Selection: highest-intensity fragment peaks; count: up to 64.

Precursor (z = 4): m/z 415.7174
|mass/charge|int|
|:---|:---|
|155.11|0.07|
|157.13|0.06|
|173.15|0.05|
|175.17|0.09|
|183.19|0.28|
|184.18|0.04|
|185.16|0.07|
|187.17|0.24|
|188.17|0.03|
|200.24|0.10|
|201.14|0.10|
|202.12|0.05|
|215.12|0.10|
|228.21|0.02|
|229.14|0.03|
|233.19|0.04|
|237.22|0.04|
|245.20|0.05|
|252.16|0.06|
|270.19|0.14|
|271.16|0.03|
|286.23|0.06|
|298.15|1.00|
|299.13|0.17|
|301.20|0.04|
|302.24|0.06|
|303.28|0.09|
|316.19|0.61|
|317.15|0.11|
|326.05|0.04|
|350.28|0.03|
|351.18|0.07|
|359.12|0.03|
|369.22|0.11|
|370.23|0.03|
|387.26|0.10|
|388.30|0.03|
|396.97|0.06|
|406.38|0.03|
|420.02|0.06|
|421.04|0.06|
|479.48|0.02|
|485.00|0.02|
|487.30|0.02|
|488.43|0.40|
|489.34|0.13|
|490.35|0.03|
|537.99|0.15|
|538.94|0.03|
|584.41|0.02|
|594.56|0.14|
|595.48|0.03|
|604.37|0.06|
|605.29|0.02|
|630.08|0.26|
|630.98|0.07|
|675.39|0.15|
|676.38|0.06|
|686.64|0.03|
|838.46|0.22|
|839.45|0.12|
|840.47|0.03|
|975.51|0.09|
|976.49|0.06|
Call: SSNIALVHYADGEKR
Probability correct: 98%
Mods: none
Formula: C71H114N22O24
Precursor error: +1.7 ppm
Backbone bonds with an ion: 11 of 14
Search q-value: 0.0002
Residues whose order the peaks leave open: S1-N3, G12-E13
Peak assignments:
175.17	y(1)
245.20	y(4) 2+
286.23	y(2)-NH3
303.28	y(2)
488.43	y(8) 2+
489.34	y(4)
490.35	y(4) 13C
537.99	y(9) 2+
594.56	y(10) 2+
604.37	y(5)
605.29	y(5) 13C
630.08	y(11) 2+
675.39	y(6)
676.38	y(6) 13C
686.64	y(12) 2+
838.46	y(7)
839.45	y(7) 13C
975.51	y(8)
976.49	y(8) 13C

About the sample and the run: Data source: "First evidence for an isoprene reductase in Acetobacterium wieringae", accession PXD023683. An anaerobic enrichment culture dominated by Acetobacterium wieringae (with a minor Comamonas sp.) was grown on H2/bicarbonate with or without isoprene to find proteins involved in isoprene reduction to methylbutene. Label-free comparative metaproteomics of replicate cultures from both conditions was combined with metagenome-assembled genomes. Conditions of this sample: organism: enrichment culture (Acetobacterium wieringae and Comamonas sp.); material: cells; medium: H2/bicarbonate minimal medium; treatment: no isoprene; time: 10 days. The sample was digested using trypsin. Acquisition: HCD on Orbitrap Fusion Lumos. MS2 resolution: low (0.5 m/z tolerance).